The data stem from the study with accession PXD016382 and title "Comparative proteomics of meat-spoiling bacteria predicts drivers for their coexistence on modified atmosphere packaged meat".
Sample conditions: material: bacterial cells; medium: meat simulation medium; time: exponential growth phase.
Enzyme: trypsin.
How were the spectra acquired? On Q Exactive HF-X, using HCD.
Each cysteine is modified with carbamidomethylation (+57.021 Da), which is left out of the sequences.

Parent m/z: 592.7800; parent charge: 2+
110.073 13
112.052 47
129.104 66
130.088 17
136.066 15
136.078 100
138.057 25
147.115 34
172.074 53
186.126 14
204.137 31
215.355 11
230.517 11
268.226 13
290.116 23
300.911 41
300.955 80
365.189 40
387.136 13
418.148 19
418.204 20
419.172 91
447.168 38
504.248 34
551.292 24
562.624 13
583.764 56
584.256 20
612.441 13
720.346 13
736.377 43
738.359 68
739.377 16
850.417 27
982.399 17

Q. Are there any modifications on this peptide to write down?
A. Yes, oxidation on M10.

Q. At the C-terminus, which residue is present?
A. K, that is, lysine.

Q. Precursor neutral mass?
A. That works out to 1183.545 Da: (m/z − 1.00728) × 2.

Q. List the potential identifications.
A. GNYNGQSVAM[+15.9949]K, probability 0.99

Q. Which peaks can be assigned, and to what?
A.
- y1-H2O, 129.104
- y1-NH3, 130.088
- imm Y, 136.078
- y1, 147.115
- b2, 172.074
- y3, 365.189
- y5, 551.292
- y7, 736.377
- y8, 850.417